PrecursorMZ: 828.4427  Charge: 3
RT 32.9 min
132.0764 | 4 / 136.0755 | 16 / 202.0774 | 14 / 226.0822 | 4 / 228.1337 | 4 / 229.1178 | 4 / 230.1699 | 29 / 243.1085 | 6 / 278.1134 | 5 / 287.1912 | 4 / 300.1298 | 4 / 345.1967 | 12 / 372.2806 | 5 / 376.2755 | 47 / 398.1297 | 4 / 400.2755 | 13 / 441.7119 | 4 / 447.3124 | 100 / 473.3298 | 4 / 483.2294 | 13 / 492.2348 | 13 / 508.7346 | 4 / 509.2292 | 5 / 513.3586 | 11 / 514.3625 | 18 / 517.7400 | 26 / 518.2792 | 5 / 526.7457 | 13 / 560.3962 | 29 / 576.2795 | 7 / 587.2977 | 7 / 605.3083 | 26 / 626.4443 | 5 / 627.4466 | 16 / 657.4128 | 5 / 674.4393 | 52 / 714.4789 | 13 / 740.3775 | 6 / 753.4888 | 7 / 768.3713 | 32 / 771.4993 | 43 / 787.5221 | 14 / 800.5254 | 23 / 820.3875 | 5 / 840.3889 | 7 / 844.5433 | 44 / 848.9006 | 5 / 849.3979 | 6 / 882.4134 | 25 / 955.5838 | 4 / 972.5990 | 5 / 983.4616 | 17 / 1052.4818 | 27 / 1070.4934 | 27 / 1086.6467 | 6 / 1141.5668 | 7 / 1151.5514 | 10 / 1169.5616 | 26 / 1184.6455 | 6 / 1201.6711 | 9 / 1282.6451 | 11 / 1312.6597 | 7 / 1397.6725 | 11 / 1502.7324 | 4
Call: [+229.1629]-SNSSYNTSVLDNQGLNLAK[+229.1629] [50%] / [+229.1629]-SNSSYNTSVLDNQGLNIAK[+229.1629] [50%]
The I/L forms fit the peaks equally well.
Measured neutral mass: 2482.306 Da
Fragment ions (top candidate):
m/z 136.0755: Imm-Y
m/z 228.1337: internal-LN
m/z 229.1178: internal-LD
m/z 230.1699: cleaved tag
m/z 243.1085: internal-NQ
m/z 278.1134: internal-YN
m/z 300.1298: internal-NQG
m/z 376.2755: y1
m/z 447.3124: y2
m/z 518.2792: b3
m/z 560.3962: y3
m/z 587.2977: b4-H2O
m/z 605.3083: b4
m/z 657.4128: y4-NH3
m/z 674.4393: y4
m/z 740.3775: a5
m/z 768.3713: b5
m/z 787.5221: y5
m/z 844.5433: y6
m/z 882.4134: b6
m/z 955.5838: y7-NH3
m/z 972.5990: y7
m/z 983.4616: b7
m/z 1052.4818: b8-H2O
m/z 1070.4934: b8
m/z 1086.6467: y8
m/z 1141.5668: a9
m/z 1151.5514: b9-H2O
m/z 1169.5616: b9
m/z 1184.6455: y9-NH3
m/z 1201.6711: y9
m/z 1282.6451: b10
m/z 1397.6725: b11

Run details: The sample was prepared from Chryseobacterium sp. P567. Experimental condition: strain: WX1; material: cells; time: 24 h; medium: doxycycline degradation medium. Enzymatic digestion was performed using trypsin. MS/MS on Orbitrap Exploris 480, fragmentation by HCD.